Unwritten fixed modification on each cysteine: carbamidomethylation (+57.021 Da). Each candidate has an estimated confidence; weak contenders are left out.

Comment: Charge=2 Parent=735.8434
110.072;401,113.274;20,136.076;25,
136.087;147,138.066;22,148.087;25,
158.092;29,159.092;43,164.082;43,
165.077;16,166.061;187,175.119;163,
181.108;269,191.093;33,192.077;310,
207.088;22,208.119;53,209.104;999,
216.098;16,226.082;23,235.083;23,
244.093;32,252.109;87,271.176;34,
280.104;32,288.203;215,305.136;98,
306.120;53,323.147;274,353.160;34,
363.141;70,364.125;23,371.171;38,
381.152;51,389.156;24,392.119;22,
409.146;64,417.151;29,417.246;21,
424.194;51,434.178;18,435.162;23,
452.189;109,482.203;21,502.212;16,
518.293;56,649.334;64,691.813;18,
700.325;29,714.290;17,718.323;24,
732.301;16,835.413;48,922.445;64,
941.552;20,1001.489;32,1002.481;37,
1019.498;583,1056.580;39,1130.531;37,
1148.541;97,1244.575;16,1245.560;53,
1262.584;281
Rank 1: AHNEPSWMTELR
Match confidence: 0.99
Modifications: none; Calculated mass: 1469.6721 Da; Order not shown by the fragments: none
Peak annotations: 175.119 -> y1 +R | 288.203 -> y2 +L | 417.246 -> y3 +E | 518.293 -> y4 +T | 649.334 -> y5 +M | 835.413 -> y6 +W | 922.445 -> y7 +S | 1019.498 -> y8 +P | 1148.541 -> y9 +E | 1262.584 -> y10 +N | 700.325 -> y11++ +H | 209.104 -> b2 +AH | 323.147 -> b3 +N | 452.189 -> b4 +E | 158.092 -> y1-NH3 | 271.176 -> y2-NH3 | 1001.489 -> y8-H2O | 1002.481 -> y8-NH3 | 1130.531 -> y9-H2O | 1244.575 -> y10-H2O | 1245.560 -> y10-NH3 | 691.813 -> y11-NH3++ | 191.093 -> b2-H2O | 305.136 -> b3-H2O | 306.120 -> b3-NH3 | 434.178 -> b4-H2O | 435.162 -> b4-NH3 | 181.108 -> a2 | 424.194 -> a4 | 216.098 -> internal NE-CO | 226.082 -> internal NE-H2O | 244.093 -> internal NE | 252.109 -> internal HN | 353.160 -> internal PSW-H2O | 363.141 -> internal HNE-H2O | 371.171 -> internal PSW | 381.152 -> internal HNE | 502.212 -> internal PSWM | 732.301 -> internal PSWMTE | 110.072 -> immonium H | 159.092 -> immonium W

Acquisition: The sample comes from Staphylococcus aureus. The enzyme used for digestion was trypsin. Data acquired on Q Exactive HF.